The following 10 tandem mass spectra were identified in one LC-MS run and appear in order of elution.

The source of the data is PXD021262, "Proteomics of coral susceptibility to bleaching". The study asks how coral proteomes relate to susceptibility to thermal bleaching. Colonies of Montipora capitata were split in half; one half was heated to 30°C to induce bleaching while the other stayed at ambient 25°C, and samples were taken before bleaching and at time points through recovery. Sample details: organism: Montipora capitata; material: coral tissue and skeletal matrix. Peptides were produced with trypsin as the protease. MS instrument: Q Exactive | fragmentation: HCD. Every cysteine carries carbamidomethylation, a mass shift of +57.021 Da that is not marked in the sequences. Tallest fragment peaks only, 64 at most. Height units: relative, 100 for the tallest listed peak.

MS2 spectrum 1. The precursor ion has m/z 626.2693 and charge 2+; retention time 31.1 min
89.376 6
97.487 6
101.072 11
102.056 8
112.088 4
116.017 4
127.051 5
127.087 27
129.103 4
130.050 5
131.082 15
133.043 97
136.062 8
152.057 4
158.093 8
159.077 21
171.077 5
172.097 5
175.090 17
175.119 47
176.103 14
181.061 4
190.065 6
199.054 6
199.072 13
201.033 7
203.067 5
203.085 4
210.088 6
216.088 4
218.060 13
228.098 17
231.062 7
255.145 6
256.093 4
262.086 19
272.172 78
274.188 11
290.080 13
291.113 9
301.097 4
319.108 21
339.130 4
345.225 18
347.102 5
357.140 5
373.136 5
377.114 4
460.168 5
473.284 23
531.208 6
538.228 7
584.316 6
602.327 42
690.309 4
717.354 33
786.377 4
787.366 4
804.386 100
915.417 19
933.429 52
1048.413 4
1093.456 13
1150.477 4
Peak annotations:
* 175.119 = y1
* 274.188 = y2
* 345.225 = y3
* 473.284 = y4
* 602.327 = y5
* 717.354 = y6
* 804.386 = y7
* 933.429 = y8
* 1093.456 = y9
* 1150.477 = y10
* 159.077 = b2
* 319.108 = b3
* 158.093 = y1-NH3
* 584.316 = y5-H2O
* 786.377 = y7-H2O
* 787.366 = y7-NH3
* 915.417 = y8-H2O
* 538.228 = y9-H2O++
* 301.097 = b3-H2O
* 131.082 = a2
* 291.113 = a3
* 190.065 = int. GC-CO
* 203.067 = int. SD
* 218.060 = int. GC
* 262.086 = int. CE-CO
* 290.080 = int. CE
* 347.102 = int. GCE
* 373.136 = int. DEQ
* 377.114 = int. CES
* 460.168 = int. SDEQ
* 101.072 = immonium Q
* 102.056 = immonium E
* 112.088 = immonium R-NH3
* 133.043 = immonium C(cam)
Peptide: TGCESDEQAVR, probability 0.99
Modifications: only the fixed ones | Explained intensity: 69% | Stretches of unproven order: none

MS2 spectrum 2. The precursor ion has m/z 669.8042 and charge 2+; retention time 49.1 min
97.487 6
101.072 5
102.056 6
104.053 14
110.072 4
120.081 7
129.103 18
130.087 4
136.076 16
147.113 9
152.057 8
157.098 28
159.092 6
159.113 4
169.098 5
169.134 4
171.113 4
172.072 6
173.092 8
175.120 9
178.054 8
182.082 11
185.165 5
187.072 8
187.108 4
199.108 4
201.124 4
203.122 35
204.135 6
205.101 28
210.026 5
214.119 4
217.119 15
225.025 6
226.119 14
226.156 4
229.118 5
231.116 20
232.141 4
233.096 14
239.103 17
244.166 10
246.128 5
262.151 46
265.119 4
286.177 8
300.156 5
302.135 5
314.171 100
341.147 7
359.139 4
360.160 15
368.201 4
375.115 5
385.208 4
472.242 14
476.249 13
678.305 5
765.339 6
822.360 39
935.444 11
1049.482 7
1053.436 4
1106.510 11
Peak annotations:
* 175.120 = y1
* 262.151 = y2
* 476.249 = y4
* 678.305 = y6
* 765.339 = y7
* 822.360 = y8
* 935.444 = y9
* 1049.482 = y10
* 1106.510 = y11
* 233.096 = b2
* 205.101 = a2
* 302.135 = int. SDV
* 104.053 = immonium M
Peptide: TMGNLGSSDVDSR, probability 0.99
Modifications: none | Explained intensity: 29% | Stretches of unproven order: T1-M2, S8-D9, V10-D11

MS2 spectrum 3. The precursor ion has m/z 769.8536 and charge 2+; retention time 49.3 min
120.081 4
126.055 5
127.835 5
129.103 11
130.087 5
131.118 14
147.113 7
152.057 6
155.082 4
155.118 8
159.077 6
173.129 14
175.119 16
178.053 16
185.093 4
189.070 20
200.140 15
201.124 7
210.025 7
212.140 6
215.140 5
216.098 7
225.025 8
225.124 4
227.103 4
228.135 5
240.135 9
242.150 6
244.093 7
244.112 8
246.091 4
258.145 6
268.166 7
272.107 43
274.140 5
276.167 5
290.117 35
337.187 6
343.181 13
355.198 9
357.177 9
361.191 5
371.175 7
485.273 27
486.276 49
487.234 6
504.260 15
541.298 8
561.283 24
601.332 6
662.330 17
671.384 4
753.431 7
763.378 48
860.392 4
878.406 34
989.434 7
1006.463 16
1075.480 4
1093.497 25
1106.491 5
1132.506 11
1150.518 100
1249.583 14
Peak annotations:
* 175.119 = y1
* 276.167 = y2
* 504.260 = y4
* 561.283 = y5
* 662.330 = y6
* 763.378 = y7
* 878.406 = y8
* 1006.463 = y9
* 1093.497 = y10
* 1150.518 = y11
* 1249.583 = y12
* 189.070 = b2
* 290.117 = b3
* 1132.506 = b12
* 487.234 = y4-NH3
* 860.392 = y8-H2O
* 989.434 = y9-NH3
* 1075.480 = y10-H2O
* 272.107 = b3-H2O
* 371.175 = b4-H2O
* 155.082 = int. GP
* 159.077 = int. GT
* 173.129 = int. TV-CO
* 201.124 = int. TV
* 216.098 = int. SQ
* 240.135 = int. GTV-H2O
* 244.093 = int. QD
* 258.145 = int. GTV
* 357.177 = int. TTGP
Peptide: MGTVGSQDTTGPMTR, probability 0.99
Modifications: none | Explained intensity: 63% | Stretches of unproven order: M1-G2

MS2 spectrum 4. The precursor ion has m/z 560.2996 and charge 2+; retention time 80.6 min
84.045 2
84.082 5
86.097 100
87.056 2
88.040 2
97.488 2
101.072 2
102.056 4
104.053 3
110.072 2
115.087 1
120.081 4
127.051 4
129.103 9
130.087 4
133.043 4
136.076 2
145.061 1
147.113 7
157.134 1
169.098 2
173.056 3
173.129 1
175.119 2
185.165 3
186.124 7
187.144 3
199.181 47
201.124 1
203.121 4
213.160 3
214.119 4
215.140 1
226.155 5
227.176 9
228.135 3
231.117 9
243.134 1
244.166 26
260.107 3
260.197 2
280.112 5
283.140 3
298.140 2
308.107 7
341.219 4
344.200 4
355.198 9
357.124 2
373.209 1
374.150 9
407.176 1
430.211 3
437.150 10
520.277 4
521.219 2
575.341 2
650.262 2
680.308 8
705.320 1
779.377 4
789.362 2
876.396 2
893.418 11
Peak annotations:
* 147.113 = y1
* 244.166 = y2
* 373.209 = y3
* 520.277 = y4
* 680.308 = y5
* 779.377 = y6
* 893.418 = y7
* 227.176 = b2
* 341.219 = b3
* 129.103 = y1-H2O
* 130.087 = y1-NH3
* 226.155 = y2-H2O
* 355.198 = y3-H2O
* 876.396 = y7-NH3
* 199.181 = a2
* 186.124 = int. NV-CO
* 214.119 = int. NV
* 228.135 = int. IN
* 260.107 = int. VC
* 280.112 = int. CF-CO
* 308.107 = int. CF
* 374.150 = int. NVC
* 407.176 = int. VCF
* 437.150 = int. CFE
* 521.219 = int. NVCF
* 84.045 = immonium E-H2O
* 84.082 = immonium K-NH3
* 86.097 = immonium L/I
* 87.056 = immonium N
* 102.056 = immonium E
* 120.081 = immonium F
* 133.043 = immonium C(cam)
Peptide: LINVCFEPK, probability 0.99
Modifications: only the fixed ones | Explained intensity: 81% | Stretches of unproven order: none

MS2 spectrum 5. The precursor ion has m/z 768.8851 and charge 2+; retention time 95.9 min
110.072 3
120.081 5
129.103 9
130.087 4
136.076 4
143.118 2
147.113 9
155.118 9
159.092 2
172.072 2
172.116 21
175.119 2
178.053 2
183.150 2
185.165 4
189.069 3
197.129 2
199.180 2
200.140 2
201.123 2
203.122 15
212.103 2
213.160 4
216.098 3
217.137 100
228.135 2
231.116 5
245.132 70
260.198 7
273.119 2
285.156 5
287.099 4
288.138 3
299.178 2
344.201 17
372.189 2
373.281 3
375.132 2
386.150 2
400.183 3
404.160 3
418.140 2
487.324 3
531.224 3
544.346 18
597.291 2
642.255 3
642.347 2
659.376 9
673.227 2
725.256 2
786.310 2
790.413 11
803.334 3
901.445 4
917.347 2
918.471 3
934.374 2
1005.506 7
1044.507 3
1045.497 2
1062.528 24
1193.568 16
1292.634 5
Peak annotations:
* 147.113 = y1
* 260.198 = y2
* 373.281 = y3
* 487.324 = y4
* 544.346 = y5
* 659.376 = y6
* 790.413 = y7
* 918.471 = y8
* 1005.506 = y9
* 1062.528 = y10
* 1193.568 = y11
* 597.291 = y11++
* 1292.634 = y12
* 245.132 = b2
* 344.201 = b3
* 129.103 = y1-H2O
* 130.087 = y1-NH3
* 642.347 = y6-NH3
* 901.445 = y8-NH3
* 1044.507 = y10-H2O
* 1045.497 = y10-NH3
* 217.137 = a2
* 172.072 = int. GN
* 185.165 = int. IV-CO
* 189.069 = int. MG
* 200.140 = int. NL-CO
* 203.122 = int. VM-CO
* 213.160 = int. IV
* 216.098 = int. SQ
* 228.135 = int. NL
* 231.116 = int. VM
* 273.119 = int. GSQ
* 285.156 = int. GNL
* 287.099 = int. DGN
* 288.138 = int. VMG
* 375.132 = int. QMD
* 400.183 = int. DGNL
* 404.160 = int. MGSQ
* 418.140 = int. MDGN
Peptide: MIVMGSQMDGNLLK, probability 0.99
Modifications: none | Explained intensity: 82% | Stretches of unproven order: M1-I2

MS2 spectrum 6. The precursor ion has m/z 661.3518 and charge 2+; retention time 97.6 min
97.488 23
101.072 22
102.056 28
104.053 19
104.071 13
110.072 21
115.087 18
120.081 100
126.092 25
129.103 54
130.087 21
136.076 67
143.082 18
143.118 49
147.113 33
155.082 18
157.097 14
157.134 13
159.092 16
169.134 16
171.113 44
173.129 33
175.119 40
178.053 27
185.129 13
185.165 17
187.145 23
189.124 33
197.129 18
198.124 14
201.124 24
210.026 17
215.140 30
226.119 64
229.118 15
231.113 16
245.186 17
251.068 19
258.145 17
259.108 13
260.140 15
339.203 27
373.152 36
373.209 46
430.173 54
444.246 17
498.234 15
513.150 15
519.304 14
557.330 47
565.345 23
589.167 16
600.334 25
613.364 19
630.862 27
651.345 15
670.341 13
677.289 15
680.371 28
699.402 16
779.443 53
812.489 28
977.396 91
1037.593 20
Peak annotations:
* 147.113 = y1
* 565.345 = y4
* 680.371 = y5
* 779.443 = y6
* 259.108 = b2
* 373.152 = b3
* 430.173 = b4
* 129.103 = y1-H2O
* 130.087 = y1-NH3
* 231.113 = a2
* 101.072 = immonium Q
* 120.081 = immonium F
* 136.076 = immonium Y
Peptide: [Gln->pyro-Glu]-QFNGIVDVYRK, probability 0.99
Modifications: cyclisation to pyroglutamate on the N-terminus | Explained intensity: 30% | Stretches of unproven order: Q1-F2, V8-R10

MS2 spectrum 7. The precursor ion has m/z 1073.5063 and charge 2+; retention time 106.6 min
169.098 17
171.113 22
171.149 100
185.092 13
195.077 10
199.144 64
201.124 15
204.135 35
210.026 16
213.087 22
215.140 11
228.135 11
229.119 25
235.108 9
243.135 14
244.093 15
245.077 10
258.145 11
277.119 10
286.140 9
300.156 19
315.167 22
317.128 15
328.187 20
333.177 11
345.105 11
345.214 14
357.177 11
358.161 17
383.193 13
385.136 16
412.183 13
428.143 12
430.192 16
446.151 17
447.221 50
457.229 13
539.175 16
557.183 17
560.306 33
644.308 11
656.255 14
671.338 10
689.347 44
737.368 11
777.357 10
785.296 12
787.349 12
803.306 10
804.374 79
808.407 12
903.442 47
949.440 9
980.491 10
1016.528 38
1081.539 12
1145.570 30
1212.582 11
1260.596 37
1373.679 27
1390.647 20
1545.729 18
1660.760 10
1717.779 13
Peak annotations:
* 204.135 = y2
* 333.177 = y3
* 447.221 = y4
* 560.306 = y5
* 689.347 = y6
* 804.374 = y7
* 903.442 = y8
* 1016.528 = y9
* 1145.570 = y10
* 1260.596 = y11
* 1373.679 = y12
* 1545.729 = y14
* 1660.760 = y15
* 1717.779 = y16
* 199.144 = b2
* 328.187 = b3
* 315.167 = y3-H2O
* 430.192 = y4-NH3
* 671.338 = y6-H2O
* 787.349 = y7-NH3
* 171.149 = a2
* 201.124 = int. VE-CO
* 215.140 = int. EL-CO
* 228.135 = int. LN
* 229.119 = int. VE
* 243.135 = int. EL
* 244.093 = int. NE
* 245.077 = int. DE
* 286.140 = int. GDL
* 345.105 = int. GDGD
* 357.177 = int. ELN
* 358.161 = int. LDE
* 457.229 = int. DELV
Peptide: VVETGDGDLDELVDELNEGK, probability 0.99
Modifications: none | Explained intensity: 68% | Stretches of unproven order: G7-D8, G19-K20

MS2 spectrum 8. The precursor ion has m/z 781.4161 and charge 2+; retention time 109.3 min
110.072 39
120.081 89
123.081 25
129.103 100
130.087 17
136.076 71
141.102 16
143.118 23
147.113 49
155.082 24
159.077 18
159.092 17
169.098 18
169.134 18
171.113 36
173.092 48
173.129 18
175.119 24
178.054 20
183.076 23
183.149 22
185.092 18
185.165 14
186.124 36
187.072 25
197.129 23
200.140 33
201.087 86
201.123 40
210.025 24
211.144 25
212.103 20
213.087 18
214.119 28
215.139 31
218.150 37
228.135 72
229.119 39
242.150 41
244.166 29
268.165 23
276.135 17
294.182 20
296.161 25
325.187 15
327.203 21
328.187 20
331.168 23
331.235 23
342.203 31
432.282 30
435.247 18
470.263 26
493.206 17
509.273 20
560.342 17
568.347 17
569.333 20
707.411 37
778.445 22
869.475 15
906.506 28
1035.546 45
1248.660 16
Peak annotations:
* 147.113 = y1
* 218.150 = y2
* 331.235 = y3
* 432.282 = y4
* 560.342 = y5
* 707.411 = y6
* 778.445 = y7
* 906.506 = y8
* 1035.546 = y9
* 1248.660 = y11
* 201.087 = b2
* 129.103 = y1-H2O
* 130.087 = y1-NH3
* 200.140 = y2-H2O
* 201.123 = y2-NH3
* 183.076 = b2-H2O
* 296.161 = b3-H2O
* 509.273 = b5-H2O
* 173.092 = a2
* 327.203 = int. INV
* 120.081 = immonium F
Peptide: EAINVEQAFQTIAK, probability 0.99
Modifications: none | Explained intensity: 42% | Stretches of unproven order: E1-A2, N4-V5

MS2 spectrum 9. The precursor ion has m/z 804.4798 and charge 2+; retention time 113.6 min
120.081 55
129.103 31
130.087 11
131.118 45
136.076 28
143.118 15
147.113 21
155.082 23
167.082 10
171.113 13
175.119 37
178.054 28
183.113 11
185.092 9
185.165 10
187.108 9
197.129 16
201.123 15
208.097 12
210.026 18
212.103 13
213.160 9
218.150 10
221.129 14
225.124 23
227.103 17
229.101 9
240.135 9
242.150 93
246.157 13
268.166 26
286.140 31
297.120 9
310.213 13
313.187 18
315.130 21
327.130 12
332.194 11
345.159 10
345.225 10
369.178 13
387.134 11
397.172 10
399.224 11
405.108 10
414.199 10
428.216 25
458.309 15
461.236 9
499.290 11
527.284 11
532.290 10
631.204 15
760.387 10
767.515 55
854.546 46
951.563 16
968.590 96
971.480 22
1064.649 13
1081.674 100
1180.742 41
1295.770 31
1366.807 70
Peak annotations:
* 175.119 = y1
* 246.157 = y2
* 345.225 = y3
* 458.309 = y4
* 767.515 = y7
* 854.546 = y8
* 968.590 = y9
* 1081.674 = y10
* 1180.742 = y11
* 1295.770 = y12
* 1366.807 = y13
* 242.150 = b2
* 313.187 = b3
* 428.216 = b4
* 527.284 = b5
* 951.563 = y9-NH3
* 1064.649 = y10-NH3
* 225.124 = b2-NH3
* 499.290 = a5
* 143.118 = int. VA-CO
* 167.082 = int. SP-H2O
* 171.113 = int. VA
* 185.092 = int. SP
* 185.165 = int. VL-CO
* 213.160 = int. VL
* 286.140 = int. ADV
* 310.213 = int. PLV
* 315.130 = int. QAD
* 399.224 = int. ADVL
* 414.199 = int. QADV
Peptide: LQADVLNSPLVLVAR, probability 0.99
Modifications: none | Explained intensity: 61% | Stretches of unproven order: L1-Q2, P9-V11

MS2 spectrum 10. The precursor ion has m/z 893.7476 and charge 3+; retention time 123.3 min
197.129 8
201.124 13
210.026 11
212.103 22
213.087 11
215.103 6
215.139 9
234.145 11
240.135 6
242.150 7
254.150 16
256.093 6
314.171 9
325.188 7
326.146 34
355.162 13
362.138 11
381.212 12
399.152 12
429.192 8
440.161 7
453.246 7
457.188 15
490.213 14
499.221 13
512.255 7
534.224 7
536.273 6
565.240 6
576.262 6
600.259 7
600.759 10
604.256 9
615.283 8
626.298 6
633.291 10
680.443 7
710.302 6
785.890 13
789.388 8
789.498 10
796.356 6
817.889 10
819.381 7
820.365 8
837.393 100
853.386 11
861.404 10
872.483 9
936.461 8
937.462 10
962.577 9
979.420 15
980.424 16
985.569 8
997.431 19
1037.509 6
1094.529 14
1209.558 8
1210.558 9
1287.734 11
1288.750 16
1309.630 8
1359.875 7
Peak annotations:
* 234.145 = y2
* 381.212 = y3
* 512.255 = y4
* 626.298 = y5
* 837.393 = y7
* 936.461 = y8
* 534.224 = b5
* 633.291 = b6
* 796.356 = b7
* 997.431 = b9
* 819.381 = y7-H2O
* 820.365 = y7-NH3
* 254.150 = b3-H2O
* 615.283 = b6-H2O
* 979.420 = b9-H2O
* 242.150 = int. AAV
* 314.171 = int. VVD
* 326.146 = int. PNN
* 362.138 = int. VM[Oxidation]D
* 457.188 = int. PNNM
* 604.256 = int. PNNMF
* 980.424 = b9-H2O isotope
Peptide: ATVM[Oxidation]DVYNSM[Oxidation]AAVVDGSVPNNMFSK, probability 0.90
Modifications: oxidation on M4 and oxidation on M10 | Explained intensity: 46% | Stretches of unproven order: A1-D5, N8-S9, M10-S17, P19-N20, S24-K25